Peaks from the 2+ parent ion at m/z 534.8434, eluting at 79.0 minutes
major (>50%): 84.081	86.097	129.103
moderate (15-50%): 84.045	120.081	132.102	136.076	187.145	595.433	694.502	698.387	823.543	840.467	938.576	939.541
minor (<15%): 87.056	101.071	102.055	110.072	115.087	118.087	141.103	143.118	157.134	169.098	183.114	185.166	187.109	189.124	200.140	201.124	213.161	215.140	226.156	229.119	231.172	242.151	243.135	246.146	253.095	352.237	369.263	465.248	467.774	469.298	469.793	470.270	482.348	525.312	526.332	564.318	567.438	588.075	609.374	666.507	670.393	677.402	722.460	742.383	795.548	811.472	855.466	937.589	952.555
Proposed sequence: VLRIIVENL
P(correct): 0.99
Alternatives: -
Mods: none | Chemical formula: C49H89N13O13 | Calculated mass: 1067.6703 Da | Intensity explained: 41% | Cleavages seen: 7 of 8 | Observed mass: 1067.672 Da
Peak annotations:
132.102  y1
246.146  y2
213.161  b2
369.263  b3
482.348  b4
595.433  b5
694.502  b6
823.543  b7
937.589  b8
469.298  b8 2+
229.119  y2-NH3
352.237  b3-NH3
185.166  a2
567.438  a5
666.507  a6
795.548  a7
526.332  prec-NH3 2+
84.045  immonium E-H2O
86.097  immonium L/I
87.056  immonium N
102.055  immonium E
Probable second peptide in the scan: VLHDVIYVI [z=2] - y2 231.172, b4 465.248, b5 564.318, b6 677.402, b7 840.467, b8 939.541

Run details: The sample derives from Homo sapiens. The samples were not digested with a protease. The mass spectrometer used was Orbitrap Fusion, with HCD as the fragmentation method.